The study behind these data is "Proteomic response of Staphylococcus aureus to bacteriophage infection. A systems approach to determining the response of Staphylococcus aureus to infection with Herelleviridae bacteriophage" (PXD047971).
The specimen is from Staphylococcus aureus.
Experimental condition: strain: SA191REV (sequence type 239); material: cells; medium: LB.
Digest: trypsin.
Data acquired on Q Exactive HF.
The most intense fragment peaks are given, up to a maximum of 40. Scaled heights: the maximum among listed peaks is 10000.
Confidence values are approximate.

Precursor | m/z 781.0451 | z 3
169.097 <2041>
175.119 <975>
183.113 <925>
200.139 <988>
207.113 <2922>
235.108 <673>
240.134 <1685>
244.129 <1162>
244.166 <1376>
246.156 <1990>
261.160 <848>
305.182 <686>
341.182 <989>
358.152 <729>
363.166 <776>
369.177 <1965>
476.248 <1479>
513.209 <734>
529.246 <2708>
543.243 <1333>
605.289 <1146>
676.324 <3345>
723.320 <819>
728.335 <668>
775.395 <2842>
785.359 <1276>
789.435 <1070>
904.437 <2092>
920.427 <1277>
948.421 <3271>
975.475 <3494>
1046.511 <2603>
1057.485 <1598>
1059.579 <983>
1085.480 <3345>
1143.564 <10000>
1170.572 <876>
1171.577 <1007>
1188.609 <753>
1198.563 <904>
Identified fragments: 175.119 = y1; 246.156 = y2; 605.289 = y5; 676.324 = y6; 775.395 = y7; 904.437 = y8; 975.475 = y9; 1046.511 = y10; 1143.564 = y11; 235.108 = b2; 363.166 = b3; 476.248 = b4; 728.335 = b6; 785.359 = b7; 948.421 = b8; 1085.480 = b9; 543.243 = b9^2; 1198.563 = b10; 207.113 = a2; 920.427 = a8; 1057.485 = a9; 1170.572 = a10; 169.097 = internal-PA; 240.134 = internal-PAA; 358.152 = internal-HGY; 369.177 = internal-PAAE; 1171.577 = a10 M+1
Matches:
#1 SFQIDHGYHIPAAEVAETEAR, 99%
Modifications: none
Chemical formula: C103H153N29O34
Monoisotopic mass: 2340.1135 Da
Explained intensity: 80%
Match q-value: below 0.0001
From protein: Probable quinol oxidase subunit 1 (qoxB, Q99V37)
Protein positions: 626-646
Observed mass: 2340.113 Da
Residues whose order the peaks leave open: S1-F2, D5-H6, E17-E19